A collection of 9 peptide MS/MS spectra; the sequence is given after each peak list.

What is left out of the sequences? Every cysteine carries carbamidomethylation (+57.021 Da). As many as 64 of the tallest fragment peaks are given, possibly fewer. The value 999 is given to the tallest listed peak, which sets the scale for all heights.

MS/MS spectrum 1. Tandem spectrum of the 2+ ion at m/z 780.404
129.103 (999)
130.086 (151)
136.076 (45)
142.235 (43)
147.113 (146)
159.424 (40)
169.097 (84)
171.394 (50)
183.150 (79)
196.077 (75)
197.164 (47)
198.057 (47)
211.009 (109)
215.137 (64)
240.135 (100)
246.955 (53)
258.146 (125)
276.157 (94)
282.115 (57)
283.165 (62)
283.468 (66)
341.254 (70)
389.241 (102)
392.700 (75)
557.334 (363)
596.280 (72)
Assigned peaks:
y1+	147.113
y2+	276.157
y3+	389.241
y5+	557.334
b3+	341.254
y1-H2O+	129.103
y1-NH3+	130.086
y2-H2O+	258.146
Call: KVIEEQM[Oxidation]EPALEK (prob. 90%)
PTMs: oxidation on M7
Molecular formula: C67H114N16O24S
Share of listed intensity explained: 64%
Backbone bonds with an ion: 5 of 12
From protein: Leucine-rich PPR motif-containing protein, mitochondrial (Lrpprc, Q6PB66)
Organism: Mus musculus
Order not shown by the fragments: K1-I3, E4-E8, P9-A10

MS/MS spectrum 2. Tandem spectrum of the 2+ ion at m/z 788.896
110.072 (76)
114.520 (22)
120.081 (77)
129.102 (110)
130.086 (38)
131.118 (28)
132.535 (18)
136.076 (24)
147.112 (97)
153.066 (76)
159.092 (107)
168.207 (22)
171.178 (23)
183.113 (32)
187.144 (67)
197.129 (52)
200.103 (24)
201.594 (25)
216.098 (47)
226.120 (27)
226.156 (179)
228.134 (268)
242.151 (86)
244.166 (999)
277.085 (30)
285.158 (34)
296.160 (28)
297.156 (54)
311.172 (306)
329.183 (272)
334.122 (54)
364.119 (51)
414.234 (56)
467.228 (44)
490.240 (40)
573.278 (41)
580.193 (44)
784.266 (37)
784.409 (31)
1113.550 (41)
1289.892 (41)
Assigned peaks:
y1+	147.112
y2+	244.166
y4+	490.240
b2+	228.134
b3+	329.183
y1-H2O+	129.102
y1-NH3+	130.086
y2-H2O+	226.156
b3-H2O+	311.172
internal QA	200.103
internal NT	216.098
internal LQ	242.151
internal WM[Oxidation]	334.122
internal TLQA	414.234
internal WM[Oxidation]MD	580.193
imm. W	159.092
Call: INTLQAIWM[Oxidation]MDPK (prob. 85%) or INTLQAIWMM[Oxidation]DPK (prob. 5%)
Positional isomers that this scan does not fully resolve.
PTMs: oxidation on M9
Molecular formula: C70H113N17O20S2
Share of listed intensity explained: 73%
Backbone bonds with an ion: 5 of 12
From protein: Heat shock protein 75 kDa, mitochondrial (Trap1, Q9CQN1)
Organism: Mus musculus
Order not shown by the fragments: I1-N2, L4-M9, M10-D11

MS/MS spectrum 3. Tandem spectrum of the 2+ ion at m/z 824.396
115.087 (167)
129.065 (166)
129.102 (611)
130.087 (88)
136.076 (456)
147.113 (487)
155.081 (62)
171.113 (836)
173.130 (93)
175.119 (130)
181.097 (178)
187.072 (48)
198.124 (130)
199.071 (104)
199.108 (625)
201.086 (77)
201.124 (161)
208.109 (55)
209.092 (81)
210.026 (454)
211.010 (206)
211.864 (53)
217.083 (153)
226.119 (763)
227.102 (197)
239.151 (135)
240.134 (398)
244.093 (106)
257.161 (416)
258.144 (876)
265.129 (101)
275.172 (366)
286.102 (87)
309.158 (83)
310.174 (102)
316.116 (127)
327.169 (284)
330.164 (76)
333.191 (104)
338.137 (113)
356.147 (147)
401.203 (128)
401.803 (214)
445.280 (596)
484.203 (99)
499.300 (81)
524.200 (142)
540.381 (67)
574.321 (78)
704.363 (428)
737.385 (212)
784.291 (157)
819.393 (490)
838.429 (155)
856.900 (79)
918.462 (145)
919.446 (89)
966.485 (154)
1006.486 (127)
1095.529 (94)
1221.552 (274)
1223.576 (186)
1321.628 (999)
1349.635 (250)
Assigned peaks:
y1+	147.113
y2+	275.172
y4+	445.280
y5+	574.321
y6+	737.385
y7+	838.429
y9+	966.485
y10+	1095.529
y12+	1321.628
b2+	199.108
b3+	327.169
y1-H2O+	129.102
y1-NH3+	130.087
y2-H2O+	257.161
y2-NH3+	258.144
b2-H2O+	181.097
b3-H2O+	309.158
a2+	171.113
internal GA	129.065
internal EG	187.072
internal PQ-CO	198.124
internal PE-H2O	209.092
internal PQ	226.119
internal PE	227.102
internal EEG	316.116
internal PEE-H2O	338.137
internal PEE	356.147
internal QPEE	484.203
imm. Y	136.076
Call: TPQPEEGATYEGIQK (prob. 99%)
PTMs: none
Molecular formula: C71H110N18O27
Share of listed intensity explained: 62%
Backbone bonds with an ion: 10 of 14
From protein: Mitochondrial 10-formyltetrahydrofolate dehydrogenase (Aldh1l2, Q8K009)
Organism: Mus musculus
Order not shown by the fragments: T1-P2, P4-E5, G7-A8, G12-I13

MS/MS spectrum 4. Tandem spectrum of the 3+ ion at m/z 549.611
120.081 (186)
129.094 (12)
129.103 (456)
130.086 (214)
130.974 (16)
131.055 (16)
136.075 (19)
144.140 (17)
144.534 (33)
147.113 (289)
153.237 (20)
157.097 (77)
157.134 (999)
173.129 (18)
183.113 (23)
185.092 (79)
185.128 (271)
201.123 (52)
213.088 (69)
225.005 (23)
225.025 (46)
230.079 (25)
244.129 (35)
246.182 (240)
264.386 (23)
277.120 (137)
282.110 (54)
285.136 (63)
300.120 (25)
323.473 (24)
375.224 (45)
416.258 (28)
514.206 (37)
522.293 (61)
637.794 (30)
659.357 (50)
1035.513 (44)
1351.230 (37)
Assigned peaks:
y1+	147.113
y2+	246.182
y3+	375.224
y4+	522.293
y5+	659.357
b2+	185.128
y1-H2O+	129.103
y1-NH3+	130.086
a2+	157.134
internal SP-CO	157.097
internal IS-CO	173.129
internal IS-H2O	183.113
internal SP	185.092
internal IS	201.123
internal PD	213.088
internal DN	230.079
internal DK	244.129
internal FE	277.120
internal SPD-H2O	282.110
internal FH	285.136
internal SPD	300.120
internal DNFH	514.206
imm. F	120.081
Call: AISPDKDNFHFEVK (prob. 90%)
PTMs: none
Molecular formula: C75H111N19O23
Share of listed intensity explained: 90%
Backbone bonds with an ion: 6 of 13
From protein: NAD(P) transhydrogenase, mitochondrial (Nnt, Q61941)
Organism: Mus musculus
Order not shown by the fragments: A1-I2, S3-F9

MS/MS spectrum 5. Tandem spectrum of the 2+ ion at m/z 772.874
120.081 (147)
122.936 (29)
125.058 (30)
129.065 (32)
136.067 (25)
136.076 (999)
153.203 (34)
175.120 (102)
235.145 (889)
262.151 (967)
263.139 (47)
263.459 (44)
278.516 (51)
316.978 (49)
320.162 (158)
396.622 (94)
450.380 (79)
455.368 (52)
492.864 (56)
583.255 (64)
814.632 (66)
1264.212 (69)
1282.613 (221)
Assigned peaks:
y1+	175.120
y2+	262.151
y12+	1282.613
b2+	263.139
b3+	320.162
a2+	235.145
internal GA	129.065
imm. F	120.081
imm. Y	136.076
Call: YVGAGTVEFIMDSR (prob. 90%)
PTMs: none
Molecular formula: C68H105N17O22S
Share of listed intensity explained: 83%
Backbone bonds with an ion: 4 of 13
From protein: Methylcrotonoyl-CoA carboxylase subunit alpha, mitochondrial (Mccc1, Q99MR8)
Organism: Mus musculus
Order not shown by the fragments: Y1-V2, A4-D12

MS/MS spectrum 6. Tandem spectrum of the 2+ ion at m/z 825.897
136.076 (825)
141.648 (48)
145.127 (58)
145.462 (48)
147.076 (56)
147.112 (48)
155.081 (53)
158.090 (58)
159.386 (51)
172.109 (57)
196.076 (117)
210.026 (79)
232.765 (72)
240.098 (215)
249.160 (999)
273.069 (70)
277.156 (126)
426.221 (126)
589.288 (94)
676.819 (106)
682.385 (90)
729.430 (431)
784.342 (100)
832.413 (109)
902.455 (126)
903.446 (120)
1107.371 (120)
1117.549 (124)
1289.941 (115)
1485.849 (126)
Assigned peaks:
y3+	426.221
y4+	589.288
y7+	902.455
y9+	1117.549
b2+	277.156
a2+	249.160
imm. Y	136.076
Call: YIEQSQAEIYHNR (prob. 90%)
PTMs: none
Molecular formula: C72H107N21O24
Share of listed intensity explained: 51%
Backbone bonds with an ion: 5 of 12
From protein: Complex I assembly factor TIMMDC1, mitochondrial (Timmdc1, Q8BUY5)
Organism: Mus musculus
Order not shown by the fragments: Y1-I2, E3-Q4, S5-Q6, A7-I9, H11-R13

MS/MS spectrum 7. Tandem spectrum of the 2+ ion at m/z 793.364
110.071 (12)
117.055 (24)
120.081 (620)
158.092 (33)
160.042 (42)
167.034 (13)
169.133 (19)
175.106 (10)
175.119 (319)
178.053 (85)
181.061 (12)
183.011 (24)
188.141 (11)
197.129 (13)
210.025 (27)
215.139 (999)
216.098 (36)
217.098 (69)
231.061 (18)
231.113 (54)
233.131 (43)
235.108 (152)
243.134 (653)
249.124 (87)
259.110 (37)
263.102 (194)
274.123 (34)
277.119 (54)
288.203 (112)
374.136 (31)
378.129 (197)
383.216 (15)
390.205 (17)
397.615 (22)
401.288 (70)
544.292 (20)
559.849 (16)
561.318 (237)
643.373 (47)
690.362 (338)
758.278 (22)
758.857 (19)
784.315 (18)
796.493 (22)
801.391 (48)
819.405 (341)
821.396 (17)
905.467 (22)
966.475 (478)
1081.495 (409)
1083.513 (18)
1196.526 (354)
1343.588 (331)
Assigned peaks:
y1+	175.119
y2+	288.203
y3+	401.288
y4+	561.318
y5+	690.362
y6+	819.405
y7+	966.475
y8+	1081.495
y9+	1196.526
y10+	1343.588
b2+	243.134
b3+	390.205
y1-NH3+	158.092
y4-NH3+	544.292
y6-H2O+	801.391
a2+	215.139
internal DD	231.061
internal FD-CO	235.108
internal EF-CO	249.124
internal EF-H2O	259.110
internal FD	263.102
internal CL	274.123
internal EF	277.119
internal FDD	378.129
imm. F	120.081
Call: IEFDDFEECLLR (prob. 99%)
PTMs: only the fixed ones
Molecular formula: C70H104N16O24S
Share of listed intensity explained: 89%
Backbone bonds with an ion: 10 of 11
From protein: NADH dehydrogenase [ubiquinone] iron-sulfur protein 5 (Ndufs5, Q99LY9)
Organism: Mus musculus
Order not shown by the fragments: I1-E2

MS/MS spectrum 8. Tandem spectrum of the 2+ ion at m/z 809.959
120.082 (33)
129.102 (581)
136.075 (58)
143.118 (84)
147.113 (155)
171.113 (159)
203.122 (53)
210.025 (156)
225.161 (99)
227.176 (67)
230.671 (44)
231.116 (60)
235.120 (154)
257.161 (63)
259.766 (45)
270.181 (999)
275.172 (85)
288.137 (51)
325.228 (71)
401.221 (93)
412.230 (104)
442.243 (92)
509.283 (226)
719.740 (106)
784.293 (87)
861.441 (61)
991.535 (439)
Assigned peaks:
y1+	147.113
y2+	275.172
y3+	412.230
y4+	509.283
y9+	991.535
b2+	171.113
b3+	270.181
b4+	401.221
y1-H2O+	129.102
y2-H2O+	257.161
a2+	143.118
internal VM-CO	203.122
internal VM	231.116
internal PH	235.120
Call: GLVMVKPGSIQPHQK (prob. 99%)
PTMs: none
Molecular formula: C72H123N21O19S
Share of listed intensity explained: 77%
Backbone bonds with an ion: 8 of 14
From protein: Elongation factor Tu, mitochondrial (Tufm, Q8BFR5)
Organism: Mus musculus
Order not shown by the fragments: G1-L2, V5-K6, P7-Q11

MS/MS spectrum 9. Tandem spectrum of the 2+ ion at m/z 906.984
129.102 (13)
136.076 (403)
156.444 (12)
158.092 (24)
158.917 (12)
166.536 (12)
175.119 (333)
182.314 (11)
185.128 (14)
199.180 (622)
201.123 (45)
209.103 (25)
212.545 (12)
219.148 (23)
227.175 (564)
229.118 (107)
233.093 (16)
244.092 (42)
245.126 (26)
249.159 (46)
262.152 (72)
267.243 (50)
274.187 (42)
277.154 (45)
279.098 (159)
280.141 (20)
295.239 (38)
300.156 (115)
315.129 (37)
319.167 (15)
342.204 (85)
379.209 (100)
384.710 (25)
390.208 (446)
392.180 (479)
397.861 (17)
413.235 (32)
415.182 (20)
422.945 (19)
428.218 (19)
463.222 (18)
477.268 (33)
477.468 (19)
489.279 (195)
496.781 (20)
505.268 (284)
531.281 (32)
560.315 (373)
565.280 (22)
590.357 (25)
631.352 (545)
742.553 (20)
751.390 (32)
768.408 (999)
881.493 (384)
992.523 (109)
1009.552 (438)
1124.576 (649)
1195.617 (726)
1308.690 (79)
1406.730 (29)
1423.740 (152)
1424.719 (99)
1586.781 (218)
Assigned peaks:
y1+	175.119
y2+	262.152
y4+	390.208
y5+	489.279
y6+	560.315
y7+	631.352
y8+	768.408
y8++	384.710
y9+	881.493
y10+	1009.552
y11+	1124.576
y12+	1195.617
y13+	1308.690
y15+	1586.781
b2+	227.175
b4+	505.268
b13+	1423.740
y1-NH3+	158.092
y2-NH3+	245.126
y8-NH3+	751.390
y10-NH3+	992.523
b13-NH3+	1406.730
a2+	199.180
a4+	477.268
internal LA	185.128
internal DL-CO	201.123
internal HA	209.103
internal DL	229.118
internal DQ	244.092
internal LY-CO	249.159
internal LY	277.154
internal YD	279.098
internal HAA	280.141
internal DLA	300.156
internal ADQ	315.129
internal QLH	379.209
internal LYD	392.180
internal DLAD	415.182
imm. Y	136.076
Call: LLYDLADQLHAAVGASR (prob. 99%)
PTMs: none
Molecular formula: C80H129N23O25
Share of listed intensity explained: 93%
Backbone bonds with an ion: 13 of 16
From protein: Electron transfer flavoprotein subunit alpha, mitochondrial (Etfa, Q99LC5)
Organism: Mus musculus
Order not shown by the fragments: Y3-D4, G14-A15

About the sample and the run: The biological material was derived from Mus musculus. For digestion, trypsin was used. Run on Q Exactive. These are deconvoluted peaks, so an ion of higher charge, the precursor included, can appear at its 1+ m/z.